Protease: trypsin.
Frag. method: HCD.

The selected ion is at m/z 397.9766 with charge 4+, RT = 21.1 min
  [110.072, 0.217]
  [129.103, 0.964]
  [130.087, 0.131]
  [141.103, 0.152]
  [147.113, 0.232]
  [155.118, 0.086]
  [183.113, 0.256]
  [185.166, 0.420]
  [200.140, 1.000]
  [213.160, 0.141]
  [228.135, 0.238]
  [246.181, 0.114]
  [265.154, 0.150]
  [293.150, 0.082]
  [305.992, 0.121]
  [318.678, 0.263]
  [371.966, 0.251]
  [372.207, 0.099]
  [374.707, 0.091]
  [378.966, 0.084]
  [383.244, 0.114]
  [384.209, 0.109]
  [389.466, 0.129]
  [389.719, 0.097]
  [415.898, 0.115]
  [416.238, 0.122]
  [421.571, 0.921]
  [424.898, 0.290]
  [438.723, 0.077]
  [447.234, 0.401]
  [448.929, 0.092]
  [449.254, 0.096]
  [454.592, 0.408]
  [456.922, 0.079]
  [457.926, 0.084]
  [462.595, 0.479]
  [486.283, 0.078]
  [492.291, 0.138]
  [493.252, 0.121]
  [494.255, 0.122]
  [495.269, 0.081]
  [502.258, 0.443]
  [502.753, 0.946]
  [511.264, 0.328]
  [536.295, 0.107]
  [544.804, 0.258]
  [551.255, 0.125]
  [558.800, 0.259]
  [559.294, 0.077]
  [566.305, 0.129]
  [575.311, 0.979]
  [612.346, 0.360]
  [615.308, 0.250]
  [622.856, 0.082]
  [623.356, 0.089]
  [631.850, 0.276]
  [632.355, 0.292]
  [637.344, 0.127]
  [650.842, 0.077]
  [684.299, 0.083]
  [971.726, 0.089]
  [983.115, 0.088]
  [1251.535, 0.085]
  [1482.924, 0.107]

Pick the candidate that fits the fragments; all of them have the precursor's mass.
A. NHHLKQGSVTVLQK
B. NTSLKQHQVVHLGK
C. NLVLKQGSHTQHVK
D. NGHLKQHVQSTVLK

Candidate C: NLVLKQGSHTQHVK. Totals of matched b and y ions: 3 for A, 4 for B, 12 for C and 2 for D.

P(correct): 99%
Assignments:
- 110.072: immonium H
- 129.103: y1-H2O
- 130.087: y1-NH3
- 147.113: y1
- 185.166: int LV-CO
- 200.140: a2
- 213.160: int LV
- 228.135: b2
- 246.181: y2
- 383.244: y3
- 421.571: y11+++
- 438.723: y8-NH3++
- 447.234: y8++
- 454.592: y12+++
- 492.291: y13+++
- 502.258: y9-H2O++
- 502.753: y9-NH3++
- 511.264: y9++
- 566.305: y10-H2O++
- 575.311: y10++
- 612.346: y5
- 631.850: y11++
- 632.355: y11++ M+1